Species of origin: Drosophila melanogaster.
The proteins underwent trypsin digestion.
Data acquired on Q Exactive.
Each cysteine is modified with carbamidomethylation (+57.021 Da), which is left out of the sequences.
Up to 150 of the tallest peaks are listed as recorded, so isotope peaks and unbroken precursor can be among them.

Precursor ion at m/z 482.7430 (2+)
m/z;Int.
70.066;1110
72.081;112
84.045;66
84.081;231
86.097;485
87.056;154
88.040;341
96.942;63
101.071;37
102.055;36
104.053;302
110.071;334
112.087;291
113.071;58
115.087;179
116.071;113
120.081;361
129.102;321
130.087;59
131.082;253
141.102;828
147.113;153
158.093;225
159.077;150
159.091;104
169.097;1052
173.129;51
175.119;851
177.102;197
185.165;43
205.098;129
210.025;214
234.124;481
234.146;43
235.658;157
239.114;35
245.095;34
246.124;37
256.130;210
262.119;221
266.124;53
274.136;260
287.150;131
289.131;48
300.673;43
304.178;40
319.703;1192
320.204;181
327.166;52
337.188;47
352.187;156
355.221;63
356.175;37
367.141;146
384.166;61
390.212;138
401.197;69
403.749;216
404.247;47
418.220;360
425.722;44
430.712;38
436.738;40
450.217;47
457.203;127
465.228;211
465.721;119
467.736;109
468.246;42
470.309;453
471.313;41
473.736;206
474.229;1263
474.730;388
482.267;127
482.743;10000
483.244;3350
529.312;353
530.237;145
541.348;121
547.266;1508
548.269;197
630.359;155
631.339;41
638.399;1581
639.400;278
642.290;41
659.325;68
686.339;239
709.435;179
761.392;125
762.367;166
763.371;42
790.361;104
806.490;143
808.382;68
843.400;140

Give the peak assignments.
175.119 -> y1 +R, 450.217 -> y4 +GSM, 547.266 -> y5 +P, 274.136 -> y5^2, 352.187 -> y6^2 +R, 425.722 -> y7^2 +F, 262.119 -> b2 +NF, 418.220 -> b3 +R, 659.325 -> b6 +PGS, 790.361 -> b7 +M, 158.093 -> y1-NH3, 289.131 -> y2-NH3, 530.237 -> y5-NH3, 686.339 -> y6-NH3, 245.095 -> b2-NH3, 401.197 -> b3-NH3, 87.056 -> a1, 234.124 -> a2, 762.367 -> a7, 473.736 -> parent-H2O^2, 474.229 -> parent-NH3^2, 482.743 -> parent^2, 70.066 -> imm P, 104.053 -> imm M, 112.087 -> imm R-NH3, 120.081 -> imm F, 474.730 -> parent-NH3^2+i, 483.244 -> parent^2+i, 548.269 -> y5+i, 763.371 -> a7+i

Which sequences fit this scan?
NFRPGSMR
Match confidence: 99%

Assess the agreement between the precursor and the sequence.
The calculated m/z equals 482.7427; accordingly, the error equals +0.6 ppm.

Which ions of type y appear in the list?
y1, y4, y5, y6 and y7.

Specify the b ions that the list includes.
b2, b3, b6 and b7.